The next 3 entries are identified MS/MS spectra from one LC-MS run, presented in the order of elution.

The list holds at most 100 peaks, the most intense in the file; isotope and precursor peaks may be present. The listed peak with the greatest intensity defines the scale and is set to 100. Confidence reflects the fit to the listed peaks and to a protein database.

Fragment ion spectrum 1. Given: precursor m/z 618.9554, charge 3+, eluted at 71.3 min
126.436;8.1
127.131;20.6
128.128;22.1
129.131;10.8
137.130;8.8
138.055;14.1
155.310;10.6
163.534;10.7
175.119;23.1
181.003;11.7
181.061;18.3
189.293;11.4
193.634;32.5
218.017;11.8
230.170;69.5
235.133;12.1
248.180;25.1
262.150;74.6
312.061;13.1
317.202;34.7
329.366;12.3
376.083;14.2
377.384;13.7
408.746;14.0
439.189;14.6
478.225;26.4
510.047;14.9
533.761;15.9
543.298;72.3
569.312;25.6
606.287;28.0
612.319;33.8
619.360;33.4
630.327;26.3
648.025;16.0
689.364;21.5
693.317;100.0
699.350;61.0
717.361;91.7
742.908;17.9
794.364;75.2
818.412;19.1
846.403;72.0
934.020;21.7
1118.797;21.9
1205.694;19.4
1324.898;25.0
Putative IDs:
1. [TMT6plex]-SPESSESQTSQSESR [99%]
PTMs: a TMT 6/10/11-plex tag on the N-terminus | Formula: C69[13C]4H120N21[15N]O34 | Protein match: Actin remodeling regulator NHS (NHS, Q6T4R5) | Species: Homo sapiens
Peak assignments:
175.119  y1
262.150  y2
478.225  y4
606.287  y5
693.317  y6
794.364  y7
317.202  b1
543.298  b3
630.327  b4
717.361  b5
846.403  b6
612.319  b4-H2O
699.350  b5-H2O
689.364  a5
818.412  a6
230.170  intact tag
127.131  reporter ion
128.128  reporter ion
129.131  reporter ion

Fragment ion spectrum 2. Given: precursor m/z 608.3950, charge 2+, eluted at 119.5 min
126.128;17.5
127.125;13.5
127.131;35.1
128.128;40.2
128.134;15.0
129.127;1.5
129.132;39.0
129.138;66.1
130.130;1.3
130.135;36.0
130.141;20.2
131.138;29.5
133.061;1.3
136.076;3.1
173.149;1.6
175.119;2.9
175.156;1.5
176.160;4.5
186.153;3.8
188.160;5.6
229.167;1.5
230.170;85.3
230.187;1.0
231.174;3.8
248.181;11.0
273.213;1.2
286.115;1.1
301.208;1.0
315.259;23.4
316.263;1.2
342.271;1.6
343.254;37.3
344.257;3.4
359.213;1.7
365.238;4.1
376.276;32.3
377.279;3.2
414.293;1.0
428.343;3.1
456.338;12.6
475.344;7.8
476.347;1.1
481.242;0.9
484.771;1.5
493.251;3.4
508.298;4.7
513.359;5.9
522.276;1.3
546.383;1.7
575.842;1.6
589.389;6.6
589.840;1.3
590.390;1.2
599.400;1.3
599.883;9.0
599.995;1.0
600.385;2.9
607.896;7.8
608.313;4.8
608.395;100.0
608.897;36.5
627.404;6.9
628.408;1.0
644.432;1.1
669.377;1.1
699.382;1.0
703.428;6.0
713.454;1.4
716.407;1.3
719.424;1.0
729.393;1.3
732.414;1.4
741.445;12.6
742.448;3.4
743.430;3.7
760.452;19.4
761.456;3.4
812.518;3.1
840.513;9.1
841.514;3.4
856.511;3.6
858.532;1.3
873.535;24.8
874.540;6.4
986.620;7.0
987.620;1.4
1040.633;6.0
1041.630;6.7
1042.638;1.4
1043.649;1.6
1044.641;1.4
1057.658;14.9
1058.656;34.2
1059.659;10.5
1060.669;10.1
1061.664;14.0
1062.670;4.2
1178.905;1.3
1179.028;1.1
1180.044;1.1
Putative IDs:
1. [TMT6plex]-IIGNNVK[TMT6plex] [99%]
PTMs: a TMT 6/10/11-plex tag on the N-terminus and a TMT 6/10/11-plex tag on K7 | Formula: C49[13C]8H100N12[15N]2O14 | Protein match: Glycerol-3-phosphate dehydrogenase 1-like protein (GPD1L, Q8N335) | Species: Homo sapiens
Peak assignments:
376.276  y1
475.344  y2
589.389  y3
703.428  y4
760.452  y5
873.535  y6
343.254  b1
456.338  b2
513.359  b3
627.404  b4
741.445  b5
840.513  b6
743.430  y5-NH3
856.511  y6-NH3
315.259  a1
428.343  a2
713.454  a5
812.518  a6
599.883  precursor-NH3++
608.395  precursor++
286.115  internal GNN
230.170  intact tag
126.128  reporter ion
127.125  reporter ion
127.131  reporter ion
128.128  reporter ion
128.134  reporter ion
129.127  reporter ion
129.132  reporter ion
129.138  reporter ion
130.130  reporter ion
130.135  reporter ion
130.141  reporter ion
131.138  reporter ion
231.174  intact tag iso1
316.263  a1 iso1
344.257  b1 iso1
377.279  y1 iso1
476.347  y2 iso1
590.390  y3 iso1
600.385  precursor-NH3++ iso1
608.897  precursor++ iso1
628.408  b4 iso1
742.448  b5 iso1
761.456  y5 iso1
841.514  b6 iso1
874.540  y6 iso1

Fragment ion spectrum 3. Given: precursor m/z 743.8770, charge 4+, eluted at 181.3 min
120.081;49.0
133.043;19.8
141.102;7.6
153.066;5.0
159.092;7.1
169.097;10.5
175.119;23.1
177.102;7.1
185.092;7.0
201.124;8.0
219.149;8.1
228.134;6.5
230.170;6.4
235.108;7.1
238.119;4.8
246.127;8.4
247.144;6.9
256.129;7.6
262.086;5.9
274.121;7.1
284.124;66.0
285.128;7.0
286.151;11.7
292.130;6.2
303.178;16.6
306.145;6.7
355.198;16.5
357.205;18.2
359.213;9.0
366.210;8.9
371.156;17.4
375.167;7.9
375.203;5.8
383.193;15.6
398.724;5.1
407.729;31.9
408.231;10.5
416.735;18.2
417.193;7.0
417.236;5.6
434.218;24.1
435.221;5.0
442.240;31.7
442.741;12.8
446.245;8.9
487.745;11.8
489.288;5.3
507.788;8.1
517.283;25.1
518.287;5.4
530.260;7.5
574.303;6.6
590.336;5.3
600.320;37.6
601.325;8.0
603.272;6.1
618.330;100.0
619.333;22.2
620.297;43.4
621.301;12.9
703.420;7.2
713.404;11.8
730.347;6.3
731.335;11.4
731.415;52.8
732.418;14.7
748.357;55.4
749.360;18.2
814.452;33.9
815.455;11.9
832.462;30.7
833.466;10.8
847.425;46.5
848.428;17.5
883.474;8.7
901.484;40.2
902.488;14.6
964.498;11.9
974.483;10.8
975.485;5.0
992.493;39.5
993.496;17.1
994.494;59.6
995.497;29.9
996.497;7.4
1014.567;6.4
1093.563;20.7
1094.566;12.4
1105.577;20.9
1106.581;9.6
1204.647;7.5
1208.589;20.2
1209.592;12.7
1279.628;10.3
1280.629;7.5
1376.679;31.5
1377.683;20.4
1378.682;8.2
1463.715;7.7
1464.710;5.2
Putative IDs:
1. [TMT6plex]-ESATITC[Carbamidomethyl]LVTGFSPADVFVQWMQR [99%]
PTMs: a TMT 6/10/11-plex tag on the N-terminus and carbamidomethylation on C7 | Formula: C130[13C]4H207N32[15N]O39S2
Peak assignments:
175.119  y1
303.178  y2
434.218  y3
620.297  y4
748.357  y5
847.425  y6
994.494  y7
1093.563  y8
1208.589  y9
1279.628  y10
1376.679  y11
1463.715  y12
359.213  b1
446.245  b2
517.283  b3
618.330  b4
731.415  b5
832.462  b6
992.493  b7
1105.577  b8
1204.647  b9
286.151  y2-NH3
417.193  y3-NH3
603.272  y4-NH3
731.335  y5-NH3
600.320  b4-H2O
713.404  b5-H2O
814.452  b6-H2O
974.483  b7-H2O
489.288  a3
590.336  a4
703.420  a5
964.498  a7
141.102  internal PA-CO
169.097  internal PA
185.092  internal SP
201.124  internal VT
219.149  internal VF-CO
228.134  internal VQ
235.108  internal FS
238.119  internal SPA-H2O
246.127  internal C[Carbamidomethyl]L-CO
247.144  internal VF
256.129  internal SPA
262.086  internal TC[Carbamidomethyl]
274.121  internal C[Carbamidomethyl]L
284.124  internal PAD
292.130  internal GFS
306.145  internal TGF
371.156  internal SPAD
375.167  internal ITC[Carbamidomethyl]
375.203  internal FVQ
383.193  internal PADV
530.260  internal PADVF
120.081  F immonium
133.043  C(cam) immonium
159.092  W immonium
230.170  intact tag
285.128  internal PAD iso1
435.221  y3 iso1
518.287  b3 iso1
601.325  b4-H2O iso1
619.333  b4 iso1
621.301  y4 iso1
732.418  b5 iso1
749.360  y5 iso1
815.455  b6-H2O iso1
833.466  b6 iso1
848.428  y6 iso1
975.485  b7-H2O iso1
993.496  b7 iso1
995.497  y7 iso1
996.497  y7 iso2
1094.566  y8 iso1
1106.581  b8 iso1
1209.592  y9 iso1
1280.629  y10 iso1
1377.683  y11 iso1
1378.682  y11 iso2
1464.710  y12 iso1

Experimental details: organism=Homo sapiens. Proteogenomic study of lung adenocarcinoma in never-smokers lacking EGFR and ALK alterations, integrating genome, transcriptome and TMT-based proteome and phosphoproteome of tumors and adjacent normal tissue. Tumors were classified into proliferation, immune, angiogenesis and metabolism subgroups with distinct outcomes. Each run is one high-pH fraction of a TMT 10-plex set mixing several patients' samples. Experimental condition: material: lung tissue; clinical group: never-smoker lung adenocarcinoma without EGFR or ALK alteration; extract: tryptic peptides, high-pH reversed-phase fraction, global proteome; fraction: 21. The proteins underwent trypsin digestion. These are HCD spectra acquired on Q Exactive.